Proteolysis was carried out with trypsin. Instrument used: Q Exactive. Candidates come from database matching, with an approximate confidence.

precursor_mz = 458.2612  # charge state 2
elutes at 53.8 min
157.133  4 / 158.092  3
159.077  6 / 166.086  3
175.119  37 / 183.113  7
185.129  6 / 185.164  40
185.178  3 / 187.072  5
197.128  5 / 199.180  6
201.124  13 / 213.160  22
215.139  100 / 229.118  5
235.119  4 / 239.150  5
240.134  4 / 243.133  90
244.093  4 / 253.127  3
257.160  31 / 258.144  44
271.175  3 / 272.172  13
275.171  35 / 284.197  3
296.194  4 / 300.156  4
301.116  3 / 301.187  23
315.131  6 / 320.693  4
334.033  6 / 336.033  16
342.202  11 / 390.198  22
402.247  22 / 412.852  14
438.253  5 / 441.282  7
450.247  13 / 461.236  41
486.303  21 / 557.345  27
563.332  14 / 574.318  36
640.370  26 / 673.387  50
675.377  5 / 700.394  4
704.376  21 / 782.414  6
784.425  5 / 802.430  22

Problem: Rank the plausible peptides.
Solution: LEVLADQK
Confidence in the match: very high, 99%

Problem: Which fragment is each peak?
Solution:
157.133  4 int(LA-CO) / 158.092  3 unknown
159.077  6 int(AD-CO) / 166.086  3 unknown
175.119  37 unknown / 183.113  7 unknown
185.129  6 int(LA) / 185.164  40 int(VL-CO)
185.178  3 unknown / 187.072  5 int(AD)
197.128  5 unknown / 199.180  6 unknown
201.124  13 int(EV-CO) / 213.160  22 int(VL)
215.139  100 a2 / 229.118  5 int(EV)
235.119  4 unknown / 239.150  5 unknown
240.134  4 unknown / 243.133  90 b2
244.093  4 int(DQ) / 253.127  3 unknown
257.160  31 y2-H2O / 258.144  44 y2-NH3
271.175  3 unknown / 272.172  13 unknown
275.171  35 y2 / 284.197  3 int(VLA)
296.194  4 unknown / 300.156  4 int(LAD)
301.116  3 unknown / 301.187  23 unknown
315.131  6 int(ADQ) / 320.693  4 unknown
334.033  6 unknown / 336.033  16 unknown
342.202  11 b3 / 390.198  22 y3
402.247  22 unknown / 412.852  14 unknown
438.253  5 unknown / 441.282  7 unknown
450.247  13 unknown / 461.236  41 y4
486.303  21 unknown / 557.345  27 unknown
563.332  14 unknown / 574.318  36 y5
640.370  26 unknown / 673.387  50 y6
675.377  5 unknown / 700.394  4 unknown
704.376  21 unknown / 782.414  6 unknown
784.425  5 y7-H2O / 802.430  22 y7

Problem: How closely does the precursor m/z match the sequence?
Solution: The error is +0.6 ppm relative to the theoretical m/z of 458.2609.

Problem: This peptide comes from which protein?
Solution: Thiazole synthase (thiG, Q9I6B4), residues 108 to 115.

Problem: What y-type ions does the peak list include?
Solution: y2, y3, y4, y5, y6 and y7.